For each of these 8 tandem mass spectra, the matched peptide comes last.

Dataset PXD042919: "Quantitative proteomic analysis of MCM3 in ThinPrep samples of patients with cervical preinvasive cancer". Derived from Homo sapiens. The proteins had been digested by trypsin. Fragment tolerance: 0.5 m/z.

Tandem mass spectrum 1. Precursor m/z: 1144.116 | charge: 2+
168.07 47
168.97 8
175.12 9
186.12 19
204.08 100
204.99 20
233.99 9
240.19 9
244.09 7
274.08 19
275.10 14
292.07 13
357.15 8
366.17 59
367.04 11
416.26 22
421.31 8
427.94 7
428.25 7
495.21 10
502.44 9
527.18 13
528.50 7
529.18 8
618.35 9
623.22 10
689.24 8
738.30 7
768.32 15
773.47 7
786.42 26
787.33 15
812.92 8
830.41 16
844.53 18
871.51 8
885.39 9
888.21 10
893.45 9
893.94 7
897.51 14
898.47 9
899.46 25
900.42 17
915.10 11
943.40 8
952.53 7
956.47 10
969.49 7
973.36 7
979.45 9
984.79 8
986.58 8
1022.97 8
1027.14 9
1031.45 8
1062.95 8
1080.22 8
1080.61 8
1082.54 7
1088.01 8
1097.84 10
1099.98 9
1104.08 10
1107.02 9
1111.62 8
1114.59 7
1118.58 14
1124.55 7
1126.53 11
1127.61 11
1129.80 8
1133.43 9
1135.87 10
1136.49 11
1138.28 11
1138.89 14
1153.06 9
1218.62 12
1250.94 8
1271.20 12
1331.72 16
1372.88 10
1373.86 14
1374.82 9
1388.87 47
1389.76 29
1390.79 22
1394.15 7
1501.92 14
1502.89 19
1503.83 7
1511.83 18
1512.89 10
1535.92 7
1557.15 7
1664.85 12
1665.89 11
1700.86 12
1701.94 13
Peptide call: TTYEKYLGPQYVAGITNLKK (confident, 99%)
Calculated mass: 2286.2260 Da
Matched intensity: 29%
Precursor neutral mass: 2286.217 Da
Order taken from the database: T1-Y3, P9-V12, G14-T16, N17-K20
Interpreted peaks:
  175.12 a2+
  366.17 b3+
  367.04 b3+ iso1
  495.21 b4+
  502.44 y4+
  623.22 b5+
  768.32 b6-H2O+
  773.47 y7+
  786.42 b6+
  787.33 b6+ iso1
  844.53 y8+
  871.51 a7+
  899.46 b7+
  900.42 b7+ iso1
  952.53 y17-H2O++
  956.47 b8+
  1331.72 y12+
  1388.87 y13+
  1389.76 y13+ iso1
  1501.92 y14+
  1664.85 y15+
  1665.89 y15+ iso1

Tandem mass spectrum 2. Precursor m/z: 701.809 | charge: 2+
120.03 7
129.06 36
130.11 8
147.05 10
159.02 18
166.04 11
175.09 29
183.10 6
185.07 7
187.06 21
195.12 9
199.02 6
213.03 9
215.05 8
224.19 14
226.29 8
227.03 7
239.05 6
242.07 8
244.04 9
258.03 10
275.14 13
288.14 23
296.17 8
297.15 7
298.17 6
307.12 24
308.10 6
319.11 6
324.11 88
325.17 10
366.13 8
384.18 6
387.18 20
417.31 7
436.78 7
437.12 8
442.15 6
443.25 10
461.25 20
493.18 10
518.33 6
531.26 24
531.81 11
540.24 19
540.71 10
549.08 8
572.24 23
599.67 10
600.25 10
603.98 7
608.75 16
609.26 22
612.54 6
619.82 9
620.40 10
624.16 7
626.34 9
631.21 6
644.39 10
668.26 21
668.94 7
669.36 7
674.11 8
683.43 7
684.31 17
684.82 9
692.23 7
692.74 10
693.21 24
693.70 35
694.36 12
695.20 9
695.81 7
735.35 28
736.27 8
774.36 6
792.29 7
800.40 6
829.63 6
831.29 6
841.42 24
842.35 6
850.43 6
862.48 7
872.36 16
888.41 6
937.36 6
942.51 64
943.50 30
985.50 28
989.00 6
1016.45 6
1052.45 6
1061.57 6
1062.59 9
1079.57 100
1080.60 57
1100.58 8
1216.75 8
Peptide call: [Gln->pyro-Glu]-QGQSFHYGQPDR (confident, 99%)
Calculated mass: 1401.6062 Da
Matched intensity: 18%
Precursor neutral mass: 1401.603 Da
Order taken from the database: Q1-S4, P10-D11
Interpreted peaks:
  120.03 immonium F
  175.09 y1+
  366.13 b4-H2O+
  384.18 b4+
  387.18 y3+
  436.78 y7++
  531.26 b5+
  572.24 y5+
  668.26 b6+
  692.74 prec-H2O++
  693.70 prec-NH3++
  735.35 y6+
  736.27 y6+ iso1
  831.29 b7+
  872.36 y7+
  888.41 b8+
  1016.45 b9+

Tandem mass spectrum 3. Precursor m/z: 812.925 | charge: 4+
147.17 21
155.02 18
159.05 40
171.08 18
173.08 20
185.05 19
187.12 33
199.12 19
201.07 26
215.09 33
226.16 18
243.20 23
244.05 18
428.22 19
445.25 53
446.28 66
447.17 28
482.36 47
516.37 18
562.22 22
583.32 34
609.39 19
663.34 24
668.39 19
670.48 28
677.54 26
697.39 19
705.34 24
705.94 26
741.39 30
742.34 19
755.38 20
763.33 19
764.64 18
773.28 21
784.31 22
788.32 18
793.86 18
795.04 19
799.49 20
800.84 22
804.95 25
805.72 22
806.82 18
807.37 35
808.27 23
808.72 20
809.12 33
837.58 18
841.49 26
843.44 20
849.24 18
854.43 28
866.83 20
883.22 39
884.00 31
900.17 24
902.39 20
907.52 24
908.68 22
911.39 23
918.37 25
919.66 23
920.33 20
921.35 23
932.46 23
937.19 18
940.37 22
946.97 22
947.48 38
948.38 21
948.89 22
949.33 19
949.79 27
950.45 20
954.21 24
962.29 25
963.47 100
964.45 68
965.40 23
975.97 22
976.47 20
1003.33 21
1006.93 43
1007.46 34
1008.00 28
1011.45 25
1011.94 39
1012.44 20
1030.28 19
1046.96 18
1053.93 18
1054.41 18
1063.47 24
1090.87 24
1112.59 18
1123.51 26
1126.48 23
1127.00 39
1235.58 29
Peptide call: ASLRELALGSNKLGDVGMAELC[Carbamidomethyl]PGLLHPSSR (confident, 99%)
Calculated mass: 3247.6806 Da
Matched intensity: 29%
Precursor neutral mass: 3247.671 Da
Order taken from the database: A1-S2, L3-R4, E5-A7, G9-N11, K12-L13, D15-G17, M18-E20, P23-L26, P28-R31
Interpreted peaks:
  159.05 b2+
  215.09 b4++
  428.22 b4+ or y4-H2O+
  446.28 y4+
  447.17 y4+ iso1
  482.36 y9++
  583.32 y5+
  670.48 b6+ or y19+++
  677.54 b13++
  705.94 b14++
  741.39 b7+
  742.34 b7+ iso1
  841.49 b17++
  854.43 b8+
  948.89 y18++
  963.47 y9+
  964.45 y9+ iso1
  1006.93 b20++
  1063.47 b21++
  1112.59 b11+
  1123.51 y10+

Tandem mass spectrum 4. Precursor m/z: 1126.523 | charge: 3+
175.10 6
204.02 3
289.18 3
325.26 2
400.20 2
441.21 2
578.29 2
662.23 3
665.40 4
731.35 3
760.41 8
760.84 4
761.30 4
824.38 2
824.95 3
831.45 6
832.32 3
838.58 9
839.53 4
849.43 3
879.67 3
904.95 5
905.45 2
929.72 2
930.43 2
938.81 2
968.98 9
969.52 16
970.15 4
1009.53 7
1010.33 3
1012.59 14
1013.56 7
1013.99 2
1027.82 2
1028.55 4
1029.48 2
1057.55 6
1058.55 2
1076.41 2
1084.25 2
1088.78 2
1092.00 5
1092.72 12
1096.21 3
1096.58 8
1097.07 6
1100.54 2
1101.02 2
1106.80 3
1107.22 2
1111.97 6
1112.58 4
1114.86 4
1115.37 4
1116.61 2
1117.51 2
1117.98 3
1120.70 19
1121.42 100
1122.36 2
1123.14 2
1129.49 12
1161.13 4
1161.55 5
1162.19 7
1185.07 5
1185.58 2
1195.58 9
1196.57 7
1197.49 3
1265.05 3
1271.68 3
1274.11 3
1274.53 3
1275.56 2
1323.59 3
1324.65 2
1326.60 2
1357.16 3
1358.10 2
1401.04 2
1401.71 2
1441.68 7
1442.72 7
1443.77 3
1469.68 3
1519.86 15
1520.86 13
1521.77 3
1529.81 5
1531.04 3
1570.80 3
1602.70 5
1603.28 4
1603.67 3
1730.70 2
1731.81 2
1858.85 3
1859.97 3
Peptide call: NLREGTC[Carbamidomethyl]PEAPTDEC[Carbamidomethyl]KPVKWC[Carbamidomethyl]ALSHHER (confident, 99%)
Calculated mass: 3376.5499 Da
Matched intensity: 30%
Precursor neutral mass: 3376.547 Da
Order taken from the database: N1-C7, P8-E9, A10-T12, P17-K19, A22-L23, H26-E27
Interpreted peaks:
  175.10 y1+
  441.21 y3+
  578.29 y4+
  665.40 y5+
  849.43 y7+
  968.98 y15++
  1009.53 y8+
  1010.33 y8+ iso1
  1057.55 b9+
  1058.55 b9+ iso1
  1092.00 b19++
  1100.54 a10+
  1120.70 prec-H2O+++
  1161.13 y19++
  1185.07 b20++
  1195.58 y9+
  1196.57 y9+ iso1
  1274.11 y21++
  1326.60 b12+
  1357.16 b23++
  1441.68 b13+
  1442.72 b13+ iso1
  1519.86 y12+
  1520.86 y12+ iso1
  1570.80 b14+
  1730.70 b15+
  1731.81 b15+ iso1
  1858.85 b16+
  1859.97 b16+ iso1

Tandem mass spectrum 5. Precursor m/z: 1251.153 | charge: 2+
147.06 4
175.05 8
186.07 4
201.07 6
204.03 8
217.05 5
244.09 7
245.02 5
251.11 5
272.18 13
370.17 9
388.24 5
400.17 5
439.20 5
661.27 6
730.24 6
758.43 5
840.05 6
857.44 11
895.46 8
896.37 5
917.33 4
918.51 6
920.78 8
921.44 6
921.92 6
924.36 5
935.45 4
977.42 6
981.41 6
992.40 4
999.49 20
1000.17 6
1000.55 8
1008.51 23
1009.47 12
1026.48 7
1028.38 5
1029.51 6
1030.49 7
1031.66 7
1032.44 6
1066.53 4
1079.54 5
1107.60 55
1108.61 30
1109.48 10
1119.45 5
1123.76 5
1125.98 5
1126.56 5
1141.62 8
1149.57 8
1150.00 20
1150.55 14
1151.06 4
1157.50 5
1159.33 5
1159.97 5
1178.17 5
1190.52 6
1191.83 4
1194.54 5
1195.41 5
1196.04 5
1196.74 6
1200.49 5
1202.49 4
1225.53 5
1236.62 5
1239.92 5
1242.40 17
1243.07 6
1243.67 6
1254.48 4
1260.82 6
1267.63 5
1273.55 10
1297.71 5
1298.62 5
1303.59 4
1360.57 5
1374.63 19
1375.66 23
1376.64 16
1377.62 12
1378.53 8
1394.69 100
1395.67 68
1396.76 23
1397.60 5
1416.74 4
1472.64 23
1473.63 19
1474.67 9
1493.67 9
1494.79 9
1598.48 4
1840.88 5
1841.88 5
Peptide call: HLHC[Carbamidomethyl]ISFLVPPPAGGTEEVATIR (confident, 99%)
Calculated mass: 2500.2897 Da
Matched intensity: 42%
Precursor neutral mass: 2500.291 Da
Order taken from the database: H1-L2, C4-I5, S6-F7, P12-G15, T16-I22
Interpreted peaks:
  175.05 y1+
  251.11 b2+
  370.17 b3-H2O+
  388.24 b3+
  661.27 b5+
  730.24 b6-H2O+
  895.46 b7+
  896.37 b7+ iso1
  918.51 y8+
  1008.51 b8+
  1009.47 b8+ iso1
  1079.54 a9+
  1107.60 b9+
  1108.61 b9+ iso1
  1200.49 y12+
  1242.40 prec-H2O++
  1297.71 y13+
  1298.62 y13+ iso1
  1394.69 y14+
  1395.67 y14+ iso1
  1493.67 y15+
  1494.79 y15+ iso1
  1840.88 y18+
  1841.88 y18+ iso1

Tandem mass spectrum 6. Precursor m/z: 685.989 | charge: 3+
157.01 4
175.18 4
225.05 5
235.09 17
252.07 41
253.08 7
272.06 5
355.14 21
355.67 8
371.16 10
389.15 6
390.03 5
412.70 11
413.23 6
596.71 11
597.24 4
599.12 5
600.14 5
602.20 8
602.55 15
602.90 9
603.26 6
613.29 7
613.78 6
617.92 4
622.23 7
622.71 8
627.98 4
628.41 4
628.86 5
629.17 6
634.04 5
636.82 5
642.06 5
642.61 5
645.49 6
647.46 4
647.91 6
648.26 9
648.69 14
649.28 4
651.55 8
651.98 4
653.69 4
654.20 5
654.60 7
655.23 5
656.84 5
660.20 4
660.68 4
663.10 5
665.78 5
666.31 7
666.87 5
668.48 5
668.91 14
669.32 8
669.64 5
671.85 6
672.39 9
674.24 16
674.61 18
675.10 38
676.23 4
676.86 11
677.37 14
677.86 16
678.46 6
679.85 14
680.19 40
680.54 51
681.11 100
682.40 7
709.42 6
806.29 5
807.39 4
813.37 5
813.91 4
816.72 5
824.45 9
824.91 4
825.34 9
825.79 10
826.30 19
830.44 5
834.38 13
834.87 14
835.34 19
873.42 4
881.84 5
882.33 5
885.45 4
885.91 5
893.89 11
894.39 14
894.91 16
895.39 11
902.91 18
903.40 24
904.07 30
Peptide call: NHHGSAQEQSRDGSRHPR (confident, 99%)
Calculated mass: 2054.9491 Da
Matched intensity: 21%
Precursor neutral mass: 2054.945 Da
Order taken from the database: G4-R11, G13-P17
Interpreted peaks:
  175.18 y1+
  235.09 b2-NH3+
  252.07 b2+
  371.16 b3-H2O+
  389.15 b3+
  412.70 y7++
  602.55 y16+++
  648.26 y17+++
  674.61 b12++
  680.19 prec-H2O+++
  709.42 y6+
  824.45 y7+
  834.87 y15++
  903.40 y16++

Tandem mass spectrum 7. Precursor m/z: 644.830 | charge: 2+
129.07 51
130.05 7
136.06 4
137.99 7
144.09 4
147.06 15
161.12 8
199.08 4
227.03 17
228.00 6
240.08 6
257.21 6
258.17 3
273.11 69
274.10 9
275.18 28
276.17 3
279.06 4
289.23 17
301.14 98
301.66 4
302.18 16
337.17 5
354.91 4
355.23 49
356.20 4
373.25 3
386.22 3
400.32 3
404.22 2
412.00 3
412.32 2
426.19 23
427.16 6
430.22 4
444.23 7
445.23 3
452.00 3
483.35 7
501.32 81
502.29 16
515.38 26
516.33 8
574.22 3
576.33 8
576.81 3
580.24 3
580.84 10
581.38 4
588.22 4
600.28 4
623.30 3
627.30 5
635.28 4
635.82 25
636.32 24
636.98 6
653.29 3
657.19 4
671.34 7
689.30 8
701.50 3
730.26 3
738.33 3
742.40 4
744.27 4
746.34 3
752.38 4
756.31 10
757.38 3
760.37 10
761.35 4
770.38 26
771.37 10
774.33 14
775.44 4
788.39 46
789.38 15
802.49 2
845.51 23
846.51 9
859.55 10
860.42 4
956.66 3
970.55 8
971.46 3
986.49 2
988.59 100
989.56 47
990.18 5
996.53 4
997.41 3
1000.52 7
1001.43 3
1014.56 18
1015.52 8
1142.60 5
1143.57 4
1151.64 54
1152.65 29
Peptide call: KSDLGVGSPDWK (confident, 98%)
Calculated mass: 1287.6459 Da
Matched intensity: 39%
Precursor neutral mass: 1287.645 Da
Order taken from the database: S2-L4, G7-S8, P9-D10
Interpreted peaks:
  129.07 y1-H2O+
  147.06 y1+
  199.08 b2-NH3+
  301.14 b6++
  426.19 b4-H2O+
  430.22 y3-H2O+
  444.23 b4+
  445.23 b4+ iso1
  483.35 b5-H2O+
  501.32 b5+
  502.29 b5+ iso1
  580.84 y11++
  600.28 b6+
  635.82 prec-H2O++
  671.34 y6-H2O+
  689.30 y6+
  744.27 b8+
  770.38 y7-H2O+
  771.37 y7-H2O+ iso1
  788.39 y7+
  789.38 y7+ iso1
  845.51 y8+
  846.51 y8+ iso1
  956.66 b10+

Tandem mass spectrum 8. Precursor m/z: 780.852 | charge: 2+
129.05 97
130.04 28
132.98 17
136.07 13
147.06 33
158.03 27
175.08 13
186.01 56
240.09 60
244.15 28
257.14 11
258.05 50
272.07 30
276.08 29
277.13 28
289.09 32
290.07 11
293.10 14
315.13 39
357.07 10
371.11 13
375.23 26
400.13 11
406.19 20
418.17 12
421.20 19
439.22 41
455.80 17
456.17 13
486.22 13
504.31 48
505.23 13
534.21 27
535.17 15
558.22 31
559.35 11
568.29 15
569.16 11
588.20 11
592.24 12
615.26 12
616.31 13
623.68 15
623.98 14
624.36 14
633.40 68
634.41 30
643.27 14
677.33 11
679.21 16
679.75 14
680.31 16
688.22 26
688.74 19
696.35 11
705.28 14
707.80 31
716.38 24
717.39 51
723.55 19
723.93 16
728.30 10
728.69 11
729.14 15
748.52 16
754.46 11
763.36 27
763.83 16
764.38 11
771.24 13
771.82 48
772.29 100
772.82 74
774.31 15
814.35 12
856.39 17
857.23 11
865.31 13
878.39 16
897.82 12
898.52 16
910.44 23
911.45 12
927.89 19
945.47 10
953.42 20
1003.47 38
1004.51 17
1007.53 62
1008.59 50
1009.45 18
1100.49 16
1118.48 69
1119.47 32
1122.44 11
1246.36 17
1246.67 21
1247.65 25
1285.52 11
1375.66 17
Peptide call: NAEKDFC[Carbamidomethyl]KEYEK (confident, 99%)
Calculated mass: 1559.6926 Da
Matched intensity: 41%
Precursor neutral mass: 1559.689 Da
Order taken from the database: none
Interpreted peaks:
  129.05 y1-H2O+
  136.07 immonium Y
  147.06 y1+
  158.03 a2+
  186.01 b2+
  276.08 y2+
  315.13 b3+
  421.20 y3-H2O+
  439.22 y3+
  558.22 b5+
  559.35 b5+ iso1
  568.29 y4+
  623.98 y9++
  677.33 a6+
  688.22 b6-NH3+ or y10++
  696.35 y5+
  705.28 b6+
  707.80 b11++
  723.93 y11++
  772.29 prec-H2O++
  772.82 prec-NH3++
  856.39 y6+
  857.23 y6+ iso1
  865.31 b7+
  1003.47 y7+
  1004.51 y7+ iso1
  1100.49 y8-H2O+
  1118.48 y8+
  1119.47 y8+ iso1
  1122.44 b9+
  1246.67 y9+
  1285.52 b10+
  1375.66 y10+